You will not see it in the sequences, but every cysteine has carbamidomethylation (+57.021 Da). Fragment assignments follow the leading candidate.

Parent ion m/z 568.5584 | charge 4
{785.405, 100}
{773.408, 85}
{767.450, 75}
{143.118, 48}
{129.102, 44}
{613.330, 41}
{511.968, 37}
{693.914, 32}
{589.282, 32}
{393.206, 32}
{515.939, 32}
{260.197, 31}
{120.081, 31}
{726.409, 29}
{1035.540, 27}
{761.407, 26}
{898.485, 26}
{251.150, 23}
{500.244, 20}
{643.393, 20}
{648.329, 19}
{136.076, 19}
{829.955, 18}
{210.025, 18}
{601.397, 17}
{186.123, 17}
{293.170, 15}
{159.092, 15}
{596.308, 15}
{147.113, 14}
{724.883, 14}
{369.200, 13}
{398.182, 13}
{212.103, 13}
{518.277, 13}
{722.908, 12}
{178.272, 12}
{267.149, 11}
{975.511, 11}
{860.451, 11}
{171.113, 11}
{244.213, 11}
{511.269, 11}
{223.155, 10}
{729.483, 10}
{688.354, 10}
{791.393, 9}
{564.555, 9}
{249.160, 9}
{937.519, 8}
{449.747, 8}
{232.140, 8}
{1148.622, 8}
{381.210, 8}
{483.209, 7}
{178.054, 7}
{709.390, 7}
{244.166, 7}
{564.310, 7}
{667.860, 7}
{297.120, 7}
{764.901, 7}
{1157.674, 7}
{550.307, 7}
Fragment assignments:
ion	m/z
y2 +GR	232.140
y3 +H	369.200
y5 +GY	589.282
y6 +V	688.354
y7 +P	785.405
y7++	393.206
y8 +L	898.485
y8++	449.747
y9 +H	1035.540
y9++	518.277
y10 +L	1148.622
y11++ +W	667.860
y12++ +N	724.883
y13++ +P	773.408
y13+++	515.939
y14++ +L	829.955
b2 +GK	186.123
b5 +ENA	500.244
b6 +L	613.330
b7 +L	726.409
b9 +PN	937.519
y13-NH3++	764.901
b6-NH3	596.308
b7-NH3	709.390
int PN	212.103
int LH-CO	223.155
int LH	251.150
int PNW	398.182
int LPNW	511.269
int PNWLHL	761.407
Y immonium	136.076
W immonium	159.092
Best hit: GKENALLPNWLHLPVGYHGR
Assignment confidence: very strong
Close rivals: none in contention
Mods: none; Chemical formula: C105H159N31O26; Precursor error: -1.2 ppm; Explained intensity: 55%; Backbone bonds with an ion: 14 of 19; From protein: Fumarylacetoacetase (Fah, P35505); Protein positions: 143-162

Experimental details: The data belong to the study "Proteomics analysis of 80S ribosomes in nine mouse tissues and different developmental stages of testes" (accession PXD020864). This sample is of Mus musculus origin. Sample details: material: kidney; time: adult; extract: 80S ribosome (monosome) proteins. The protease used was trypsin. Instrument: Orbitrap Fusion Lumos (fragmentation by HCD).